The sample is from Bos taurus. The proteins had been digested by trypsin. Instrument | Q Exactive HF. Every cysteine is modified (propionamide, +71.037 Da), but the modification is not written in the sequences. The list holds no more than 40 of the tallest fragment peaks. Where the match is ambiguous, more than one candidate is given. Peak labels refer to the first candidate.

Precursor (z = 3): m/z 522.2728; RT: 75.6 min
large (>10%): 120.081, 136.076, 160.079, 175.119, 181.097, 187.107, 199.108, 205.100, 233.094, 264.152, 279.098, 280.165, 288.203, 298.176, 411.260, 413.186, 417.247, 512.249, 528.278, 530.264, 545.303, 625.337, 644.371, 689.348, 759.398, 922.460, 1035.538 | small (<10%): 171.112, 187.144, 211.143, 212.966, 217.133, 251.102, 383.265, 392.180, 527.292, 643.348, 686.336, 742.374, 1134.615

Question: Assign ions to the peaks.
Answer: y1 = 175.119 | y2 = 288.203 | y3 = 417.247 | y4 = 545.303 | y5 = 644.371 | y6 = 759.398 | y7 = 922.460 | y8 = 1035.538 | y9 = 1134.615 | b2 = 233.094 | b5 = 530.264 | b6 = 643.348 | y4-H2O = 527.292 | y4-NH3 = 528.278 | y4-H2O^2+ = 264.152 | y6-NH3 = 742.374 | b4-H2O = 413.186 | b5-H2O = 512.249 | b6-H2O = 625.337 | a2 = 205.100 | int(TP-CO) = 171.112 | int(TP-H2O) = 181.097 | int(TP) = 199.108 | int(YD-CO) = 251.102 | int(YD) = 279.098 | int(PTV-H2O) = 280.165 | int(PTV) = 298.176 | int(LYD) = 392.180 | int(PTVL) = 411.260 | int(PTVLYD) = 689.348 | imm(Y) = 136.076

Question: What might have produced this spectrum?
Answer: MTPTVLYDVQELR - 99%